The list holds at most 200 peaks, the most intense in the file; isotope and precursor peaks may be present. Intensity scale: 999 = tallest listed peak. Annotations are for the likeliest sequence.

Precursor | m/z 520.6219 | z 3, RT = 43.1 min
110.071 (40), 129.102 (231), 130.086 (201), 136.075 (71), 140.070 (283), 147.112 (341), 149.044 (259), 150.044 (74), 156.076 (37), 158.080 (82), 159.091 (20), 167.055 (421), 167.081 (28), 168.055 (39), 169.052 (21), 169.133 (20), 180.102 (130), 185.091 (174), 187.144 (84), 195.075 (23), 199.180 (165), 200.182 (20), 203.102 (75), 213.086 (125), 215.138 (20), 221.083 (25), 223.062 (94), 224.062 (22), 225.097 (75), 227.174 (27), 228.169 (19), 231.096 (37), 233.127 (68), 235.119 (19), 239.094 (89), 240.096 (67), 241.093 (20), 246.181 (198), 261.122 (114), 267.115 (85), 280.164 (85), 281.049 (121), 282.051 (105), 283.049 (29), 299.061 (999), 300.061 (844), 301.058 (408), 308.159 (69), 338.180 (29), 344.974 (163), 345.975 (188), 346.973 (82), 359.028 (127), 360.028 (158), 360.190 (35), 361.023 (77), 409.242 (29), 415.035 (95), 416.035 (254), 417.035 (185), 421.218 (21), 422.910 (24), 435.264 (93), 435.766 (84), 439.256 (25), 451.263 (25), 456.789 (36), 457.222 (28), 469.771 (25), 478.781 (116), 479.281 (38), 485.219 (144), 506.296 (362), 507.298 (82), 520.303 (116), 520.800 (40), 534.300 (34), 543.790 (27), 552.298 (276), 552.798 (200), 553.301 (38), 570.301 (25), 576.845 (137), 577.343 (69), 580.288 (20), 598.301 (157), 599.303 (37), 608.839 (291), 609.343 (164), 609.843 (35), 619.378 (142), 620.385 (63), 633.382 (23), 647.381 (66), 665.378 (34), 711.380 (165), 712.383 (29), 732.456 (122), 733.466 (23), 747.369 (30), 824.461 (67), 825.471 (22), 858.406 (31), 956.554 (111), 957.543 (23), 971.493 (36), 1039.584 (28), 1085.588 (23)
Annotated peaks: 147.112 = y1 +K, 246.181 = y2 +V, 409.242 = y3 +Y, 506.296 = y4 +P, 619.378 = y5 +L, 732.456 = y6 +I, 435.264 = y7++ +H, 956.554 = y8 +S, 478.781 = y8++, 552.298 = y9++ +M(ox), 608.839 = y10++ +I, 665.378 = y11++ +I, 231.096 = b2 +ET, 129.102 = y1-H2O, 130.086 = y1-NH3, 228.169 = y2-H2O, 469.771 = y8-H2O++, 1039.584 = y9-CH4SO, 1085.588 = y9-H2O, 543.790 = y9-NH3++, 576.845 = y10-CH4SO++, 633.382 = y11-CH4SO++, 213.086 = b2-H2O, 439.256 = b4-H2O, 203.102 = a2, 338.180 = int(SHI), 360.190 = int(PYV), 451.263 = int(SHIL), 485.219 = int(IM(ox)SH), 110.071 = immonium H, 136.075 = immonium Y, 435.766 = y7++ iso1, 479.281 = y8++ iso1, 507.298 = y4 iso1, 552.798 = y9++ iso1, 553.301 = y9++ iso2, 577.343 = y10-CH4SO++ iso1, 609.343 = y10++ iso1, 609.843 = y10++ iso2, 620.385 = y5 iso1, 733.466 = y6 iso1
Candidates, best first: {"ETIIM(ox)SHILPYVK": "99%"}
Monoisotopic mass: 1558.8429 Da
Error: +0.6 ppm
Explained intensity: 36%
Bond coverage: 11 of 12
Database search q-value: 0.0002
Residues the ladder does not order: E1-T2

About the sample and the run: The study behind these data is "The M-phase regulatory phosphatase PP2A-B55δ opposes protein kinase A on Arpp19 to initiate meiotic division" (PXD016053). Taxonomy: Xenopus laevis. Digestion: trypsin. Spectra from Q Exactive Plus.